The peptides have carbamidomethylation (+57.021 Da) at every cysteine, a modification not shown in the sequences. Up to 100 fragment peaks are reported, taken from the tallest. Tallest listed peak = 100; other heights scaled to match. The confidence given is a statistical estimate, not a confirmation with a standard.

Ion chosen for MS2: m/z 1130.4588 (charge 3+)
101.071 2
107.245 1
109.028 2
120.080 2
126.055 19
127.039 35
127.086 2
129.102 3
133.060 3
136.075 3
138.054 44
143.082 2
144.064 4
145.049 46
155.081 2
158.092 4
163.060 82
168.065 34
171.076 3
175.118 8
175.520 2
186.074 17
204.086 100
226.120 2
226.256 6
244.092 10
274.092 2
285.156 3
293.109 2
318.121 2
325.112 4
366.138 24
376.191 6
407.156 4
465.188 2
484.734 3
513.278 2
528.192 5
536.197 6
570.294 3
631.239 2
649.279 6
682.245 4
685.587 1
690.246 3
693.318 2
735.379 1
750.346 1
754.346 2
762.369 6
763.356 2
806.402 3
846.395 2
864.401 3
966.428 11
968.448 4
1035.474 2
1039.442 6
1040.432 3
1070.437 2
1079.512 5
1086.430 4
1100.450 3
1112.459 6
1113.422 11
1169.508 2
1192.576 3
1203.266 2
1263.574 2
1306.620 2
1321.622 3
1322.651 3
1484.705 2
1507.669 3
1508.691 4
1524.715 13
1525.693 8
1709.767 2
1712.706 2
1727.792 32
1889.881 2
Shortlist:
* DQYELLCLN(+1864.63)NSR [probable, 90%]
Mods: an N-glycan of composition HexNAc2Hex9 on N9
Elemental formula: C133H217N21O78S
Theoretical neutral mass: 3388.3380 Da
Intensity explained: 49%
Backbone bonds with an ion: 9 of 11
Measured neutral mass: 3388.355 Da
Labelled peaks:
- 101.071: immonium Q
- 136.075: immonium Y
- 138.054: HexNAc fragment
- 144.064: HexNAc fragment
- 158.092: y1-NH3
- 168.065: HexNAc-2H2O
- 175.118: y1
- 186.074: HexNAc-H2O
- 204.086: HexNAc
- 244.092: b2
- 366.138: HexHexNAc
- 376.191: y3
- 407.156: b3
- 528.192: Hex2HexNAc
- 536.197: b4
- 649.279: b5
- 762.369: b6
- 763.356: y6
- 864.401: Y1²⁺
- 1035.474: b8
- 1263.574: b10
- 1524.715: Y0
- 1727.792: Y1

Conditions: Digestion was done with trypsin. Tandem mass spectra were obtained on Orbitrap Exploris 480.